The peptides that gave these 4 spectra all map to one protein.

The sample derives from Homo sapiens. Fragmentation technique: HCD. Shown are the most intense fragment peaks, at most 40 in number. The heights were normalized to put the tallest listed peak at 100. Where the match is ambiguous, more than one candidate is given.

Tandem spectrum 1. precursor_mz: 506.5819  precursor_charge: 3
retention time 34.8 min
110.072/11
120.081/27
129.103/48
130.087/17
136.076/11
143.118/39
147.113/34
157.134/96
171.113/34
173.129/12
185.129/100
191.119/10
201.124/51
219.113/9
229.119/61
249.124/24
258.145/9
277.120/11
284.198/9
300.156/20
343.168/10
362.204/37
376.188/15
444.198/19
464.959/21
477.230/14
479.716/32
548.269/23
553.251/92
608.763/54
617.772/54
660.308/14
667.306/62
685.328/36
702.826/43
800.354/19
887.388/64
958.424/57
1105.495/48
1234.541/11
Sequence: IAVEFASDHADSQK
Certainty: 99%
Explained peaks: 110.072 is Imm-H, 120.081 is Imm-F, 129.103 is y(1)-18, 130.087 is y(1)-17, 143.118 is internal AV-28, 147.113 is y(1), 157.134 is a(2), 171.113 is internal AV, 185.129 is b(2), 191.119 is internal FA-28, 201.124 is internal VE-28, 219.113 is internal FA, 229.119 is internal VE, 249.124 is internal EF-28, 258.145 is y(2)-17, 277.120 is internal EF, 284.198 is b(3), 300.156 is internal AVE, 343.168 is y(6)^2+, 362.204 is y(3), 376.188 is internal VEF, 444.198 is y(8)^2+, 477.230 is y(4), 479.716 is y(9)^2+, 548.269 is y(5), 553.251 is y(10)^2+, 608.763 is y(11)-18^2+, 617.772 is y(11)^2+, 667.306 is y(12)^2+, 685.328 is y(6), 702.826 is y(13)^2+, 800.354 is y(7), 887.388 is y(8), 958.424 is y(9), 1105.495 is y(10), 1234.541 is y(11)

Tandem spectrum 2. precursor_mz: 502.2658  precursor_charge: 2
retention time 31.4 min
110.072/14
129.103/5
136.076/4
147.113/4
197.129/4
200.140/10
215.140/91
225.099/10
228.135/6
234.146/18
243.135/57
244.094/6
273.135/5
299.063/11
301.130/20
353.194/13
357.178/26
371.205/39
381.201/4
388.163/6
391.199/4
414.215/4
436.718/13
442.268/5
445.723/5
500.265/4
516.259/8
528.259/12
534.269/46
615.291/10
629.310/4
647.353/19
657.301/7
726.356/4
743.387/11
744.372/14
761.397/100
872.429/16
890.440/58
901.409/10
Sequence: IENIYHSK
Certainty: 99%
Explained peaks: 110.072 is Imm-H, 129.103 is y(1)-18, 136.076 is Imm-Y, 147.113 is y(1), 200.140 is internal NI-28, 215.140 is a(2), 225.099 is internal HS, 228.135 is internal NI, 234.146 is y(2), 243.135 is b(2), 244.094 is internal EN, 273.135 is internal YH-28, 301.130 is internal YH, 353.194 is y(3)-18, 357.178 is b(3), 371.205 is y(3), 381.201 is y(6)^2+, 388.163 is internal YHS, 391.199 is internal NIY, 414.215 is internal IYH, 436.718 is y(7)-18^2+, 445.723 is y(7)^2+, 516.259 is y(4)-18, 528.259 is internal NIYH, 534.269 is y(4), 647.353 is y(5), 743.387 is y(6)-18, 744.372 is y(6)-17, 761.397 is y(6), 872.429 is y(7)-18, 890.440 is y(7)

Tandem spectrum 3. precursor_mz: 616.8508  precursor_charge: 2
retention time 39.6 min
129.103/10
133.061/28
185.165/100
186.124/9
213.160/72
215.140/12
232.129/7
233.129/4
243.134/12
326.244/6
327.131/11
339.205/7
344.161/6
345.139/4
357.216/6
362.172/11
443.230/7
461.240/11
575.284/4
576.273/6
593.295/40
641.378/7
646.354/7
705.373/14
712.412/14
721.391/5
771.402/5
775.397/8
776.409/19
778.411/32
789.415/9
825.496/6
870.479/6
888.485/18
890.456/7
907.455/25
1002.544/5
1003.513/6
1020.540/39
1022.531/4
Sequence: IVIEGKPYTVN
Certainty: 99%
Explained peaks: 133.061 is y(1), 185.165 is a(2), 186.124 is internal GK, 213.160 is b(2), 215.140 is internal IE-28, 232.129 is y(2), 243.134 is internal IE, 326.244 is b(3), 344.161 is internal PYT-18, 362.172 is internal PYT, 461.240 is internal PYTV, 575.284 is y(5)-18, 576.273 is y(5)-17, 593.295 is y(5), 721.391 is y(6), 778.411 is y(7), 907.455 is y(8), 1003.513 is y(9)-17, 1020.540 is y(9)

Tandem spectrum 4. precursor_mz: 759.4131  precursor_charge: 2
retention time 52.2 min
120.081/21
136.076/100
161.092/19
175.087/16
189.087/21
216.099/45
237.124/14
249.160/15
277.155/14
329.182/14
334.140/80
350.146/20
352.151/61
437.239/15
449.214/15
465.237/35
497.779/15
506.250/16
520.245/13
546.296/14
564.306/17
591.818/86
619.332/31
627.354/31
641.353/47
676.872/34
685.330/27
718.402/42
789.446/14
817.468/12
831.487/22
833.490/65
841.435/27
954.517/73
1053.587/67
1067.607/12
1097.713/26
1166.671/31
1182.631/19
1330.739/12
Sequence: TSYLVLRPHDVAF
Certainty: 99%
Explained peaks: 120.081 is Imm-F, 136.076 is Imm-Y, 161.092 is a(2), 189.087 is b(2), 237.124 is y(2), 249.160 is internal YL-28, 277.155 is internal YL, 334.140 is b(3)-18, 350.146 is internal PHD, 352.151 is b(3), 437.239 is a(4), 449.214 is internal PHDV, 465.237 is b(4), 506.250 is internal RPHD, 546.296 is b(5)-18, 564.306 is b(5), 591.818 is b(10)^2+, 641.353 is b(11)^2+, 676.872 is b(12)^2+, 685.330 is y(6), 833.490 is b(7), 841.435 is y(7), 954.517 is y(8), 1053.587 is y(9), 1067.607 is b(9), 1166.671 is y(10), 1182.631 is b(10)

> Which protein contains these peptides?
Disintegrin and metalloproteinase domain-containing protein 2 (ADAM2, Q99965).

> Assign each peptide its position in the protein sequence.
IVIEGKPYTVN (49-59), TSYLVLRPHDVAF (255-267), IAVEFASDHADSQK (573-586), IENIYHSK (676-683).

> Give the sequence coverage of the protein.
Sequence coverage: 46/735 residues, 6%.